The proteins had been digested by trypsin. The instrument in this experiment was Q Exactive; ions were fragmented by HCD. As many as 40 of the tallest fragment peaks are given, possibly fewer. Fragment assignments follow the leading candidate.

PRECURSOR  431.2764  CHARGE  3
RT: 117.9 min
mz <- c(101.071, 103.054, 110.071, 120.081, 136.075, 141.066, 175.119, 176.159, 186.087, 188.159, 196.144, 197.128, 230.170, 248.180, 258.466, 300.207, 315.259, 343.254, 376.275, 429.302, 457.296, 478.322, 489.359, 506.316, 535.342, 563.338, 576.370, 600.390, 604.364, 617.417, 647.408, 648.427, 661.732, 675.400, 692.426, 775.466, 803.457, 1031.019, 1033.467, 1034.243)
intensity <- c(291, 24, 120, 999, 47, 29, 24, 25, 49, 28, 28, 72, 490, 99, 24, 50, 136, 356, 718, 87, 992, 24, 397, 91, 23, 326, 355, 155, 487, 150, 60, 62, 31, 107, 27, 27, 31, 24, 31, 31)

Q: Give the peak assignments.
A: 376.275 (y1), 489.359 (y2), 617.417 (y3), 343.254 (b1), 457.296 (b2), 604.364 (b3), 675.400 (b4), 803.457 (b5), 600.390 (y3-NH3), 315.259 (a1), 429.302 (a2), 576.370 (a3), 647.408 (a4), 775.466 (a5), 101.071 (imm Q), 120.081 (imm F), 230.170 (tag ion)

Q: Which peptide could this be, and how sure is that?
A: (+229.16)-LNFAQLK(+229.16), 99%

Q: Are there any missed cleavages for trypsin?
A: The peptide contains none.

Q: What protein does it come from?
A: Medium-chain acyl-CoA ligase ACSF2, mitochondrial (Acsf2, Q8VCW8), residues 100 to 106.